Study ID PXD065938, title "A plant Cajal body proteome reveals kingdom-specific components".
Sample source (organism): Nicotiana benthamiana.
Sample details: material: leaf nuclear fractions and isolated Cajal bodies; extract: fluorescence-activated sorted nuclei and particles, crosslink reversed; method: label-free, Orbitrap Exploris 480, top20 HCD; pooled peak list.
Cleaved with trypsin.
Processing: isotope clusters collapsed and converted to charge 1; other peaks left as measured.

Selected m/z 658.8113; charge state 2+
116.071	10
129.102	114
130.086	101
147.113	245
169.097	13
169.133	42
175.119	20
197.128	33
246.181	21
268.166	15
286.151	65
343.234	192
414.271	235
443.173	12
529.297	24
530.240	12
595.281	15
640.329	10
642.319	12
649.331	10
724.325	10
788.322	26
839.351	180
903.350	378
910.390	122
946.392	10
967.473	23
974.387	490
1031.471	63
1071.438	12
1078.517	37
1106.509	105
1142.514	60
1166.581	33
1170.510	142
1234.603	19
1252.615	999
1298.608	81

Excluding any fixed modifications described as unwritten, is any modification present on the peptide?
Affirmative: acetylation on the N-terminus and oxidation on M4.

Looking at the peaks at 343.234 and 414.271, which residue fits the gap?
The peaks are 71.037 apart, matching alanine (A) with residue mass 71.037.

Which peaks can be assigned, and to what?
y1	147.113
y2	246.181
y3	343.234
y4	414.271
y5	529.297
y9	1031.471
b2	286.151
b4	530.240
b6	788.322
b7	903.350
b8	974.387
b9	1071.438
b10	1170.510
y1-H2O	129.102
y1-NH3	130.086
y6-H2O	640.329
y9-CH4SO	967.473
b5-CH4SO	595.281
b6-CH4SO	724.325
b7-CH4SO	839.351
b7-H2O++	443.173
b8-CH4SO	910.390
b10-CH4SO	1106.509
a8	946.392
a10	1142.514
internal-AP	169.097
internal-PV-CO	169.133
internal-PV	197.128
internal-APV	268.166

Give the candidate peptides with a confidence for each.
(ac)-SRPM(ox)EEDAPVK
Chance of being right: 99%

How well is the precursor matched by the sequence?
+0.2 ppm, based on a calculated m/z of 658.8112.

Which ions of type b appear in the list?
b2, b4, b6, b7, b8, b9 and b10.

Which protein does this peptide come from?
Small nuclear ribonucleoprotein Sm D2 (LOC104247417, A0A1U7YIG9, Nicotiana sylvestris), residues 2 to 12 (shared; other genes: 1).

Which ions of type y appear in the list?
y1, y2, y3, y4, y5 and y9.